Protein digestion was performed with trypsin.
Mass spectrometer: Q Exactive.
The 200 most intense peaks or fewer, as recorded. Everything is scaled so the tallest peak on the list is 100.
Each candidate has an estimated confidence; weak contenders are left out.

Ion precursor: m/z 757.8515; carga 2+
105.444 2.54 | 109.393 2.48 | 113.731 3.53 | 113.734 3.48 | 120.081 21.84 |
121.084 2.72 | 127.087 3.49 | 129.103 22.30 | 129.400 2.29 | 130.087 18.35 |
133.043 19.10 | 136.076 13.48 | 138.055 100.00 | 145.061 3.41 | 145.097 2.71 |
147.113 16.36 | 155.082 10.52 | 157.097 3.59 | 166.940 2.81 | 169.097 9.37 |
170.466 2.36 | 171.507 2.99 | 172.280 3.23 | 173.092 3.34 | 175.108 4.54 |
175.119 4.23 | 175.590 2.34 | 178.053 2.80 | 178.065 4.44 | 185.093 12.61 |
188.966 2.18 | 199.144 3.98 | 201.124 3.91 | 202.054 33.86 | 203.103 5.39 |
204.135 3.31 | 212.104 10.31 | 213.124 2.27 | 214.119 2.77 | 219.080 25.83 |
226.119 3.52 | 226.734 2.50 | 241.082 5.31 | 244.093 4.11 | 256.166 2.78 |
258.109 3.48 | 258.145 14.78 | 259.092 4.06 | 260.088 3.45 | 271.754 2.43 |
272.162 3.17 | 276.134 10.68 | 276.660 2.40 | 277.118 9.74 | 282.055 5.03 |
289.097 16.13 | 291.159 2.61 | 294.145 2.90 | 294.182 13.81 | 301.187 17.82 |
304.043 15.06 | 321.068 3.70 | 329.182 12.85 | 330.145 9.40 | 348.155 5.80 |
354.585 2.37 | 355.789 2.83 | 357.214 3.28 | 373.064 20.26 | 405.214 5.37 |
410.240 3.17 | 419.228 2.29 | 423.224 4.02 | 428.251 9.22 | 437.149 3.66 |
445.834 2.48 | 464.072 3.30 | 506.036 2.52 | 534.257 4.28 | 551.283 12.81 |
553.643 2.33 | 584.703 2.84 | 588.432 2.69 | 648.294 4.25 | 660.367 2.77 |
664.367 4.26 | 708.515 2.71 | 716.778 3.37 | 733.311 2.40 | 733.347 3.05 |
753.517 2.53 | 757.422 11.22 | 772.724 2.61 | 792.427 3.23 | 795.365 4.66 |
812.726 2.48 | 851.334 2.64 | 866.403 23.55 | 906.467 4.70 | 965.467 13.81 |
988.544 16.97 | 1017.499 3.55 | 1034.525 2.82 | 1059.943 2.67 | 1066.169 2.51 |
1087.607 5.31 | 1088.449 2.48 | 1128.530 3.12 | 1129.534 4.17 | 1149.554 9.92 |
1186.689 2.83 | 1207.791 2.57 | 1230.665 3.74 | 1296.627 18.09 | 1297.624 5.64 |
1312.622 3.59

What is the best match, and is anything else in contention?
1. AM[Oxidation]FDQNQIQEFK, probability 0.99

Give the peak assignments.
120.081 (imm F) | 121.084 (imm F isotope) | 129.103 (y1-18) | 130.087 (y1-17) | 147.113 (y1) | 155.082 (b2-64) | 219.080 (b2) | 294.182 (y2) | 405.214 (y3-18) | 423.224 (y3) | 534.257 (y4-17) | 551.283 (y4) | 664.367 (y5) | 792.427 (y6) | 851.334 (b7) | 906.467 (y7) | 1017.499 (y8-17) | 1034.525 (y8) | 1149.554 (y9) | 1296.627 (y10) | 1297.624 (y10 isotope)